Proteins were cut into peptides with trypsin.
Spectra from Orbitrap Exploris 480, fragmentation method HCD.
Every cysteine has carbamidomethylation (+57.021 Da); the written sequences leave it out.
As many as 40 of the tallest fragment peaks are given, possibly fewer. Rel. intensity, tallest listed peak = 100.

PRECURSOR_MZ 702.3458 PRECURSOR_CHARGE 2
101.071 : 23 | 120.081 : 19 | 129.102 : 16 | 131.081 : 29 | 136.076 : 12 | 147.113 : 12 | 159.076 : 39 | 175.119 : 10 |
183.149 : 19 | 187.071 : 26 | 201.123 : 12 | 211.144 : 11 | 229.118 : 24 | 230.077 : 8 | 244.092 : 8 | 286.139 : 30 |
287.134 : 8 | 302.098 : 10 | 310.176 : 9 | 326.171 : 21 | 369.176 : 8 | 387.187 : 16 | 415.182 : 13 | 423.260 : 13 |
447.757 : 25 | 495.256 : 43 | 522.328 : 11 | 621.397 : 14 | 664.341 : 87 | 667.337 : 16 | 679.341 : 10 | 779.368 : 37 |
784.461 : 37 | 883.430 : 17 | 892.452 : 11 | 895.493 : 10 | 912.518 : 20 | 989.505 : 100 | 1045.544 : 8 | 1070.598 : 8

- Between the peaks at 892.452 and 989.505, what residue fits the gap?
  The interval measures 97.053 and matches proline (P), residue mass 97.053.

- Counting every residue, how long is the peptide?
  13 amino acid residues.

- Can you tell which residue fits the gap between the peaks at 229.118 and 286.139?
  The peaks are 57.021 apart, matching glycine (G) with residue mass 57.021.

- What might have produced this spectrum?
  1. LN(+0.98)GEPIDPAASYR | 98%

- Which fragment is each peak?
  m/z 131.081: internal AS-CO
m/z 136.076: imm Y
m/z 159.076: internal AS
m/z 175.119: y1
m/z 183.149: internal PI-CO
m/z 187.071: internal GE
m/z 201.123: a2
m/z 211.144: internal PI
m/z 229.118: b2
m/z 286.139: b3
m/z 302.098: internal N(+0.98)GE
m/z 326.171: internal PID
m/z 387.187: a4
m/z 415.182: b4
m/z 495.256: y9(2+)
m/z 664.341: y6
m/z 779.368: y7
m/z 892.452: y8
m/z 989.505: y9

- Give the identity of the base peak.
  That peak, m/z 989.505, is y9: the last 9 residues (PIDPAASYR), charge 1+.

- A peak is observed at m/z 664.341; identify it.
  The ion y6 gives the peak at m/z 664.341; it corresponds to the last 6 residues (PAASYR), charge 1+.

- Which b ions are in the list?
  b2, b3 and b4.